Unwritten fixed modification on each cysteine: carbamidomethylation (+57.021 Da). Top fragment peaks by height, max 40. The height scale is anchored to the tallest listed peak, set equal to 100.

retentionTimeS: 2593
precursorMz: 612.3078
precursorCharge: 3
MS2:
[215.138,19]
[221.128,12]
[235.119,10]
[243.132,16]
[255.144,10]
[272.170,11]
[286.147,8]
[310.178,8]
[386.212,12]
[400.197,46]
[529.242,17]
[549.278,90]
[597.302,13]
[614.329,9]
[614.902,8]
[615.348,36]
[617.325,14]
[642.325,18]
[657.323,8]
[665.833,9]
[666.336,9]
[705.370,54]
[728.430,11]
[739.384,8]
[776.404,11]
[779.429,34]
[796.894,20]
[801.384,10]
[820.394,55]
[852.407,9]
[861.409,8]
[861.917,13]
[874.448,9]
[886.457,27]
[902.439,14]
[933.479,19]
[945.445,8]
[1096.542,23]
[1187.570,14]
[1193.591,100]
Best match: LEYVHPYLDGVYNPR
Match confidence: confident
Chemical formula: C86H123N21O24; Calculated mass: 1833.9050 Da; Explained intensity: 77%; Bond coverage: 12 of 14; Measured neutral mass: 1833.902 Da
Fragment annotation:
m/z 272.170: y2
m/z 386.212: y3
m/z 549.278: y4
m/z 705.370: y6
m/z 820.394: y7
m/z 933.479: y8
m/z 1096.542: y9
m/z 1193.591: y10
m/z 597.302: y10^2
m/z 665.833: y11^2
m/z 796.894: y13^2
m/z 861.409: y14^2
m/z 243.132: b2
m/z 642.325: b5
m/z 739.384: b6
m/z 902.439: b7
m/z 1187.570: b10
m/z 255.144: y2-NH3
m/z 657.323: y11-NH3^2
m/z 852.407: y14-H2O^2
m/z 215.138: a2
m/z 614.329: a5
m/z 874.448: a7
m/z 235.119: internal-HP
m/z 400.197: internal-YVH
m/z 529.242: internal-EYVH
m/z 666.336: y11^2+i
m/z 861.917: y14^2+i

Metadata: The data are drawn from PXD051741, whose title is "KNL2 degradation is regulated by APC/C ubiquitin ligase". Sample origin: Arabidopsis thaliana. Sample details: extract: IgG bead affinity purification, in-gel tryptic digest. Digestion enzyme: trypsin. The mass spectrometer used for acquisition was maXis.